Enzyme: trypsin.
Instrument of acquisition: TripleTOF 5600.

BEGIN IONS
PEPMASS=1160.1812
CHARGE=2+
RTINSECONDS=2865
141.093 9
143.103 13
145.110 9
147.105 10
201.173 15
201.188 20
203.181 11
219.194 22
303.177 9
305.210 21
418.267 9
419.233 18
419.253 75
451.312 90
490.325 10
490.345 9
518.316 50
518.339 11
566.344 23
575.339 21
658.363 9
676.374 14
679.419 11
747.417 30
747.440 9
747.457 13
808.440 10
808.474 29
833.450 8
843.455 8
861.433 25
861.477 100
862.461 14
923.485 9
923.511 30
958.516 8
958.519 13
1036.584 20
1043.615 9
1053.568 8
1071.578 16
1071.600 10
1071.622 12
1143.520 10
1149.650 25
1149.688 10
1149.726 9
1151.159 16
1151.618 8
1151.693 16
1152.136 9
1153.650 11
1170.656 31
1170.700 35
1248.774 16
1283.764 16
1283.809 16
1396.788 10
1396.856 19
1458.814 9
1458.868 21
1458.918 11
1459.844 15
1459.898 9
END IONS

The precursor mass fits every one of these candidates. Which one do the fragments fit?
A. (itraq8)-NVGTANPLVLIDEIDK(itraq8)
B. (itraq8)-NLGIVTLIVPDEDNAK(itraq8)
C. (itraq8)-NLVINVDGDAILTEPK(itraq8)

Selected: A, (itraq8)-NVGTANPLVLIDEIDK(itraq8). Match counts for b and y ions: 18 for A, 2 for B and 2 for C.

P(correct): 0.99
Fragment assignments:
305.210  tag ion
419.253  b1+
451.312  y1+
490.325  a2+
518.316  b2+
566.344  y2+
575.339  b3+
679.419  y3+
747.440  b5+
808.474  y4+
843.455  b6-H2O+
861.477  b6+
923.511  y5+
958.519  b7+
1036.584  y6+
1043.615  a8+
1071.600  b8+
1149.650  y7+
1151.159  precursor-H2O++
1153.650  b9-NH3+
1170.700  b9+
1283.764  b10+
1396.856  b11+
1458.868  y10+